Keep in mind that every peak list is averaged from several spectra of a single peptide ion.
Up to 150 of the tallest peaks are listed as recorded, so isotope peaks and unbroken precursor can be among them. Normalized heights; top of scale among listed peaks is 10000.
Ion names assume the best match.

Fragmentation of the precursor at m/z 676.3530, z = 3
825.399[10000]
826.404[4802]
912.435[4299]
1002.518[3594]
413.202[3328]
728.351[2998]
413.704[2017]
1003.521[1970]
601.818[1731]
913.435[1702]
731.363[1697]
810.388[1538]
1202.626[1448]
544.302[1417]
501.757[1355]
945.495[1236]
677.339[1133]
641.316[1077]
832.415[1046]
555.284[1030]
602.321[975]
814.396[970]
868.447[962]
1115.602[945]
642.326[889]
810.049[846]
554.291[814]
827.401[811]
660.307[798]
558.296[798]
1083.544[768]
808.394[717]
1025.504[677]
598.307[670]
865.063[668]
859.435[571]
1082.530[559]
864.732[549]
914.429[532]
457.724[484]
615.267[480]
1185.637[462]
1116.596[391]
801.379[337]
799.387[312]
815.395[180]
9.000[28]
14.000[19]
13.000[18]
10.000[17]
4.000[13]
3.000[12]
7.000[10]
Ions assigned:
* 554.291 = y5
* 641.316 = y6 +S
* 728.351 = y7 +S
* 825.399 = y8 +P
* 413.202 = y8^2
* 912.435 = y9 +S
* 1025.504 = y10 +L
* 1082.530 = y11 +G
* 598.307 = y12^2 +L
* 868.447 = y18^2
* 731.363 = b7
* 832.415 = b8 +T
* 945.495 = b9 +L
* 1002.518 = b10 +G
* 501.757 = b10^2
* 1115.602 = b11 +L
* 558.296 = b11^2
* 1202.626 = b12 +S
* 601.818 = b12^2
* 859.435 = y18-H2O^2
* 615.267 = b6-NH3
* 814.396 = b8-H2O
* 413.704 = y8^2 isotope
* 602.321 = b12^2 isotope
* 642.326 = y6 isotope
* 815.395 = b8-H2O isotope
* 826.404 = y8 isotope
* 827.401 = y8 2nd isotope
* 913.435 = y9 isotope
* 914.429 = y9 2nd isotope
* 1003.521 = b10 isotope
* 1116.596 = b11 isotope
Interpretation: YKPDGAVTLGLSPSSSLTPH (confidence 99%)
Modified residues: none | Calculated mass: 2026.0371 Da | Share of listed intensity explained: 83% | Cleavages seen: 10 of 19 | Residues whose order the peaks leave open: Y1-K2, P3-V7, S16-H20

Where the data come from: This sample is of Zea mays origin. The fragments were produced by CID.